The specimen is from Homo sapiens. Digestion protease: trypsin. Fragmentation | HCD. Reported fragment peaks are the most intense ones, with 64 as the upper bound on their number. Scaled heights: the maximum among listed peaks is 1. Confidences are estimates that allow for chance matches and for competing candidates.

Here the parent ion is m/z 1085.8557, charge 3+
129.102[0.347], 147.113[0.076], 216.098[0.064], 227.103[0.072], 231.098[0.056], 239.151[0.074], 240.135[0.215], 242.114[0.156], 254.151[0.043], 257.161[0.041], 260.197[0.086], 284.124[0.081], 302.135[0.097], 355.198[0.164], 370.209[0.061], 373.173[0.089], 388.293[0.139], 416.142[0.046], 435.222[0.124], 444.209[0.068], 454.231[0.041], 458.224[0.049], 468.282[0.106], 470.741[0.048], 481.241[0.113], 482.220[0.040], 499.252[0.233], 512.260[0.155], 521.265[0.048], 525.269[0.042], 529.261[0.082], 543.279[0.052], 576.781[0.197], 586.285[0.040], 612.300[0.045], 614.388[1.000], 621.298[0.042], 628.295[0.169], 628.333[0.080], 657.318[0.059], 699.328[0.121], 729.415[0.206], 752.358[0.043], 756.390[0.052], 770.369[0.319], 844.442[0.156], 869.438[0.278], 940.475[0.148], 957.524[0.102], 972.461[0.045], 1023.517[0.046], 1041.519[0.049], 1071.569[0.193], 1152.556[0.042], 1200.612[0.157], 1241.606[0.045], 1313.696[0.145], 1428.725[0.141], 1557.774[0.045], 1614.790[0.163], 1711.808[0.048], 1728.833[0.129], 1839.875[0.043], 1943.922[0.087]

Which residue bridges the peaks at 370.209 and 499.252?
The gap comes to 129.043. The residue that fits is glutamate (E), residue mass 129.043.

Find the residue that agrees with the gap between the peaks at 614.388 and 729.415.
A difference of 115.027 is observed; it matches aspartate (D), residue mass 115.027.

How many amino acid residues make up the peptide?
Its length is 30 residues.

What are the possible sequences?
  (+42.01)-AQKEEAAVATEAASQNGEDLENLDDPEKLK (99%)

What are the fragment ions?
614.388 y5; 129.102 y1-H2O; 770.369 b7; 869.438 b8; 499.252 b4; 729.415 y6; 576.781 b11-H2O++; 1071.569 y9; 628.295 b5; 355.198 internal-PEK; 1614.790 y14; 1200.612 y10; 844.442 y7; 242.114 b2; 512.260 b10-H2O++; 940.475 b9; 1313.696 y11; 1428.725 y12; 388.293 y3; 1728.833 y15; 435.222 b8++; 699.328 b6; 481.241 b4-H2O; 468.282 internal-PEKL; 957.524 y8; 302.135 internal-ATE; 373.173 internal-ATEA; 1943.922 y17; 260.197 y2; 284.124 internal-ATE-H2O; 147.113 y1; 227.103 internal-PE; 216.098 internal-SQ; 370.209 b3; 231.098 internal-TE; 1041.519 b10; 458.224 internal-KEEA; 1711.808 y15-NH3; 470.741 b9++; 521.265 b10++; 416.142 internal-NGED; 1023.517 b10-H2O; 1241.606 b12; 972.461 y17++; 1557.774 y13; 612.300 b12-H2O++; 752.358 b7-H2O; 1839.875 y16-NH3; 1152.556 b11-H2O; 257.161 internal-QK; 482.220 b4-NH3